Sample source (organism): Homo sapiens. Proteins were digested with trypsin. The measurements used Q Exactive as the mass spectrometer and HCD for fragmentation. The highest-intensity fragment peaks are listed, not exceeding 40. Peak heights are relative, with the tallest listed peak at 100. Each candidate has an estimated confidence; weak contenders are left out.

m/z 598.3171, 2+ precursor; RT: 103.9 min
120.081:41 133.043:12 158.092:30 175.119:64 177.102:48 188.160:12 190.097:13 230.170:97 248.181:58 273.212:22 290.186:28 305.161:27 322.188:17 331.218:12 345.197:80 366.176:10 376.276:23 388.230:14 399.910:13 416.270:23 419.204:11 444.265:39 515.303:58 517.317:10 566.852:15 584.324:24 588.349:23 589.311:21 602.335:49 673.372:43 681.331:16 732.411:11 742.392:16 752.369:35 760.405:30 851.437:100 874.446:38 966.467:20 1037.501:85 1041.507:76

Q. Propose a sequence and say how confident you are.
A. [TMT6plex]-DVASASNFR
Match probability: 99%

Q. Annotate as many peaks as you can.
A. 120.081 (immonium F), 158.092 (y_1-17), 175.119 (y_1), 230.170 (cleaved tag), 305.161 (y_2-17), 322.188 (y_2), 345.197 (b_1), 416.270 (a_2), 419.204 (y_3-17), 444.265 (b_2), 515.303 (b_3), 584.324 (b_4-18), 589.311 (prec-18^2), 602.335 (b_4), 673.372 (b_5), 681.331 (y_6), 732.411 (a_6), 742.392 (b_6-18), 752.369 (y_7), 760.405 (b_6), 851.437 (y_8), 874.446 (b_7)